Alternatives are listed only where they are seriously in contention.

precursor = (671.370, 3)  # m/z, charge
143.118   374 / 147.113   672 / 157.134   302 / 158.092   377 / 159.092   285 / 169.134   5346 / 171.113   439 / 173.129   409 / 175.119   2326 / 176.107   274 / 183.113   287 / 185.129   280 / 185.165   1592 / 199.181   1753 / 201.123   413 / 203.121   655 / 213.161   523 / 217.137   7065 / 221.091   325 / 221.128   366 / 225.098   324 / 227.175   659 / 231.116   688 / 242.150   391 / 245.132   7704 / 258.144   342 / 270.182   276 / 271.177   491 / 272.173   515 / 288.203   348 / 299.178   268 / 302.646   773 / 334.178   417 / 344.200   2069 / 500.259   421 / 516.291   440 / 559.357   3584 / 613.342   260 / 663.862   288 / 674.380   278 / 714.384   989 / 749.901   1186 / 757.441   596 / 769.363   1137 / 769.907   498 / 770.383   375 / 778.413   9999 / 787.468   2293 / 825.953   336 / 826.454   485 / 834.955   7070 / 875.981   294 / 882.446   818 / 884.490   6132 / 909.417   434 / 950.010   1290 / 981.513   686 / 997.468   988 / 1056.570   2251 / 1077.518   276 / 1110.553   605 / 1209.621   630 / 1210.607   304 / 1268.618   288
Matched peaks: 175.119: y1+ +R; 288.203: y2+ +L; 559.357: y5+ +SAI; 674.380: y6+ +D; 787.468: y7+ +L; 1056.570: y10+ +PGD; 663.862: y12++ +NR; 714.384: y13++ +T; 749.901: y14++ +A; 778.413: y15++ +G; 834.955: y16++ +I; 884.490: y17++ +V; 950.010: y18++ +M; 245.132: b2+ +IM; 344.200: b3+ +V; 158.092: y1-NH3+; 271.177: y2-NH3+; 769.907: y15-NH3++; 825.953: y16-H2O++; 875.981: y17-NH3++; 217.137: a2+; 143.118: internal IG-CO; 157.134: internal AI-CO; 171.113: internal IG; 185.129: internal AI; 185.165: internal VI-CO; 199.181: internal IL-CO; 203.121: internal MV-CO; 213.161: internal VI; 227.175: internal IL; 231.116: internal MV; 242.150: internal IGA; 270.182: internal VIG; 826.454: y16-H2O++ M+1
Possible peptides:
  IMVIGATNRPGDLDSAILR [near certain]
Elemental formula: C86H150N26O27S
Monoisotopic mass: 2011.0884 Da
Intensity explained: 77%
Backbone bonds with an ion: 13 of 18
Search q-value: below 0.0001
Source protein: ATPase family AAA domain containing protein 1 B (EmuJ_000076600, A0A087VXJ8)
Location: 287-305
Species: Echinococcus multilocularis
Observed mass: 2011.088 Da
Order not fixed by the main ion series: N8-R9, P10-D12, S15-I17

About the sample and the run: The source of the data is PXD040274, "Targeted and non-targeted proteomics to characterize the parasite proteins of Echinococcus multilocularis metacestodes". Sample organism: Echinococcus multilocularis. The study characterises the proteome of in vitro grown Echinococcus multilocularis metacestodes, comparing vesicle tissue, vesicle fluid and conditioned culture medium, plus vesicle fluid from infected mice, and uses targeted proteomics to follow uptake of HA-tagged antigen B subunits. The sample: material: metacestode vesicle tissue; method: nanoLC C18, Q Exactive, data-dependent label-free. Digest: trypsin. Acquired with HCD fragmentation.